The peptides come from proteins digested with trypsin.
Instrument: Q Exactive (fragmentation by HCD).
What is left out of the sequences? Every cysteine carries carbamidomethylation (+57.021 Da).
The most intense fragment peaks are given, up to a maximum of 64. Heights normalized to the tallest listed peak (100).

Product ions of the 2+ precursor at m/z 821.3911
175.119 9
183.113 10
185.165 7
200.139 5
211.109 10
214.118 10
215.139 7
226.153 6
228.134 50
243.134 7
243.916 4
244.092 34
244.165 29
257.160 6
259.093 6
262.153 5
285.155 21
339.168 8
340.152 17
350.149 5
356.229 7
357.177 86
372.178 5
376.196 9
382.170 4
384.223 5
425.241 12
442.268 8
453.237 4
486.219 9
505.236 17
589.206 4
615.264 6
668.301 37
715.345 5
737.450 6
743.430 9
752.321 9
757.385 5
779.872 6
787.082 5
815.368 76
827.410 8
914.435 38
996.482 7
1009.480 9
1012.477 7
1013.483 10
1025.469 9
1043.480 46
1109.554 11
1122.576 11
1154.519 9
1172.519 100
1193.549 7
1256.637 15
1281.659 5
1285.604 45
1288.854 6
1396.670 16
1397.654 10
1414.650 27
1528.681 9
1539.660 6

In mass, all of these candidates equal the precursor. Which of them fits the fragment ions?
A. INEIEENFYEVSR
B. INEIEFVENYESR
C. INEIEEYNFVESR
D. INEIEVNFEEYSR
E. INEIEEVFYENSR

Result: E, INEIEEVFYENSR. The matched b and y ions number 10 for A, 10 for B, 11 for C, 9 for D and 15 for E.

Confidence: confident
Identified fragments: y1 (175.119), a2 (200.139), b2-NH3 (211.109), internal-EI-CO (215.139), b2 (228.134), internal-EI (243.134), internal-NE (244.092), internal-EE (259.093), y2 (262.153), b3-H2O (339.168), b3-NH3 (340.152), b3 (357.177), internal-EIE (372.178), y3 (376.196), b4-NH3 (453.237), internal-NEIE (486.219), y4 (505.236), y5 (668.301), y6 (815.368), b7 (827.410), y7 (914.435), y8-H2O (1025.469), y8 (1043.480), y9-H2O (1154.519), y9 (1172.519), y10 (1285.604), y11 (1414.650), y12 (1528.681)